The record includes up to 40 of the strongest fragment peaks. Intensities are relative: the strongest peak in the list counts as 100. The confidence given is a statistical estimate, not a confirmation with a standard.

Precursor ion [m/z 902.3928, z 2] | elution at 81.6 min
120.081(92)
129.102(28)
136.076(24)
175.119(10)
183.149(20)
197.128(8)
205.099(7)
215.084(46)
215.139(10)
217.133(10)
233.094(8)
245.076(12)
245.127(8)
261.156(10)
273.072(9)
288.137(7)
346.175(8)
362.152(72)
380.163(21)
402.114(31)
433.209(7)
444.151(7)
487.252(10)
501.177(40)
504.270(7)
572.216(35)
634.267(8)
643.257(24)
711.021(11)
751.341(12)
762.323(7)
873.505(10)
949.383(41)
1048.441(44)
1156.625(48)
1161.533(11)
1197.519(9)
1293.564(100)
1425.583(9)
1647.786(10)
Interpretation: MTFMPFTWQDEENK
Match confidence: probable
Also possible: none
Chemical formula: C81H114N18O25S2; Monoisotopic mass: 1802.7644 Da; Precursor mass error: +3.7 ppm; Share of listed intensity explained: 49%
Annotation:
120.081(92) <imm(F)>
129.102(28) <y1-H2O>
136.076(24) <?>
175.119(10) <?>
183.149(20) <?>
197.128(8) <?>
205.099(7) <a2>
215.084(46) <b2-H2O>
215.139(10) <?>
217.133(10) <internal-PF-CO>
233.094(8) <b2>
245.076(12) <internal-DE>
245.127(8) <internal-PF>
261.156(10) <y2>
273.072(9) <?>
288.137(7) <?>
346.175(8) <internal-PFT>
362.152(72) <b3-H2O>
380.163(21) <b3>
402.114(31) <?>
433.209(7) <?>
444.151(7) <?>
487.252(10) <?>
501.177(40) <?>
504.270(7) <?>
572.216(35) <?>
634.267(8) <y5>
643.257(24) <?>
711.021(11) <?>
751.341(12) <?>
762.323(7) <y6>
873.505(10) <?>
949.383(41) <?>
1048.441(44) <?>
1156.625(48) <?>
1161.533(11) <?>
1197.519(9) <?>
1293.564(100) <y10>
1425.583(9) <?>
1647.786(10) <?>

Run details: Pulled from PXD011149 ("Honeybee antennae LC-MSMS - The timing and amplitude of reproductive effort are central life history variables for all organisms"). The sample under study is from Apis mellifera. The proteins had been digested by trypsin. The experiment used Q Exactive as its mass spectrometer.